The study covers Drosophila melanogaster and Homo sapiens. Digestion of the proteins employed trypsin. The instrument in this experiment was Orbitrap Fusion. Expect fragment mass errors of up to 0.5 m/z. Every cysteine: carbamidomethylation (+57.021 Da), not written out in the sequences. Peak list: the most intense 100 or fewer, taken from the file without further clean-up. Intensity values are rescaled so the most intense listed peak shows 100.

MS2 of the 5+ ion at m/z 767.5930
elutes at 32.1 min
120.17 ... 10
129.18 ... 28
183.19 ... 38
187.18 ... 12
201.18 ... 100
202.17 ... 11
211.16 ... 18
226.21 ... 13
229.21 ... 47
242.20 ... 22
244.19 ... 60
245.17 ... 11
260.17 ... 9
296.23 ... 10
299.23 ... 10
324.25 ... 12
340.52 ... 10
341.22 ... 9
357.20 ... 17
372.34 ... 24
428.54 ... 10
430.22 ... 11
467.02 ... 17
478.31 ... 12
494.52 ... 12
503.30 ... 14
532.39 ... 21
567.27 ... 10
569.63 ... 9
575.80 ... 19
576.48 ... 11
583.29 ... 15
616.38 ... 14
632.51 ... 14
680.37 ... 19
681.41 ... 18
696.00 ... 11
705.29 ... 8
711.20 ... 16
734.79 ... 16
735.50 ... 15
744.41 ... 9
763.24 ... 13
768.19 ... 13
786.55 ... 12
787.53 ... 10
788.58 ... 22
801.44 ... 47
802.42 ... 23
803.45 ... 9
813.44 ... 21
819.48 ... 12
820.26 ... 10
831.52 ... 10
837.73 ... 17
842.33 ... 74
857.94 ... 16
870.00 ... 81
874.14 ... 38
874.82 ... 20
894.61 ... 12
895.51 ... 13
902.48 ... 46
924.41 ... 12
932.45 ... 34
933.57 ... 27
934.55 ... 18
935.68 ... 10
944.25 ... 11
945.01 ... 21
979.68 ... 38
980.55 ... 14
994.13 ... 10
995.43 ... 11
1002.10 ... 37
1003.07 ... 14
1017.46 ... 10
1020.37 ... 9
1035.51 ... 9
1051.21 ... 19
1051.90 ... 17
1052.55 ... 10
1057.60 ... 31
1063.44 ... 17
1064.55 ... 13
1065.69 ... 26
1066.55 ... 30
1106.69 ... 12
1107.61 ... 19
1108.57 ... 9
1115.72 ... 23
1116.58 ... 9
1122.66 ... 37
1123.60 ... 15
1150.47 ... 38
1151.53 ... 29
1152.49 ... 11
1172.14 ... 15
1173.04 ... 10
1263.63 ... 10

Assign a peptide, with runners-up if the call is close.
EVIQDVTLHDLDVANARPQGGQDVLSMMGQLMKPK
P(correct): 99%

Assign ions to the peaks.
y2 +PK 244.19
y3 +K 372.34
y4 +M 503.30
y5 +L 616.38
y6 +Q 744.41
y7 +G 801.44
y8 +M 932.45
y9 +M 1063.44
y27+++ 979.68
b2 +EV 229.21
b9 1035.51
b18++ 994.13
b2-H2O 211.16
b3-H2O 324.25
a2 201.18
b10++ or y10++ 575.80
b11++ or y11++ 632.51
y22+++ or b22+++ 786.55
y24+++ or b24+++ 857.94
b9-H2O or y28+++ 1017.46
y19++ or y29+++ 1051.21
y10 or b10 1150.47
y11 or b11 1263.63
y7 13C 802.42
y9 13C 1064.55

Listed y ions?
y2, y3, y4, y5, y6, y7, y8, y9 and y27.